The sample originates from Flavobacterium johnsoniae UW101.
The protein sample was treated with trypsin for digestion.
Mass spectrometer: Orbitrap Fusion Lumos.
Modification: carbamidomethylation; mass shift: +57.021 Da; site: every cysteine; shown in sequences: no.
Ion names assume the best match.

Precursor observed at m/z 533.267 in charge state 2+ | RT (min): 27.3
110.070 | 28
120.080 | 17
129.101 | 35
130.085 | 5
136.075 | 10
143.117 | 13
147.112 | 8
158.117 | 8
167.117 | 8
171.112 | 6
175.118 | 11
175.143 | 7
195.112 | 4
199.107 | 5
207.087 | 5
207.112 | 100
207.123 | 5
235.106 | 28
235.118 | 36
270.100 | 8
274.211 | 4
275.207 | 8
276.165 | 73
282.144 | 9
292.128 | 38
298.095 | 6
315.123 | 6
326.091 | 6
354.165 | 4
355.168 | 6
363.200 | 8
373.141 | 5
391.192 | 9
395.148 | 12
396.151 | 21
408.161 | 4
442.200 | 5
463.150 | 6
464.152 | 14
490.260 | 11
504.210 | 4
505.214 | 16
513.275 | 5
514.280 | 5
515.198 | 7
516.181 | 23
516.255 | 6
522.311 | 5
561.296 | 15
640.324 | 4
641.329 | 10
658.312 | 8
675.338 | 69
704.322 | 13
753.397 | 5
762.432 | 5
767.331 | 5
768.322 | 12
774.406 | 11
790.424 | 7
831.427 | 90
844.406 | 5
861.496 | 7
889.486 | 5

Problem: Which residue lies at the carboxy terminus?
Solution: It is arginine (R).

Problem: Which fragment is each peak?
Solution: 120.080: imm F | 143.117: int(AV-CO) | 171.112: int(AV) | 175.118: y1 | 207.112: a2 | 235.106: b2 | 276.165: y2 | 292.128: b3 | 363.200: a4 | 391.192: b4 | 490.260: y4 | 561.296: y5 | 658.312: b7-NH3 | 675.338: b7 | 774.406: y7 | 831.427: y8

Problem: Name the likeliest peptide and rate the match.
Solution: SFGVNAVDTR
Est. probability: 99%
Also possible: none

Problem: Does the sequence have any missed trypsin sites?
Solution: No.

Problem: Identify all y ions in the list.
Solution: y1, y2, y4, y5, y7 and y8.

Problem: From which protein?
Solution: OmpA/MotB domain protein (Fjoh_0697, A5FM39), residues 31 to 40.

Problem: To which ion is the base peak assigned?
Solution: The peak at m/z 207.112 is a2: the first 2 residues (SF), charge 1+, minus CO.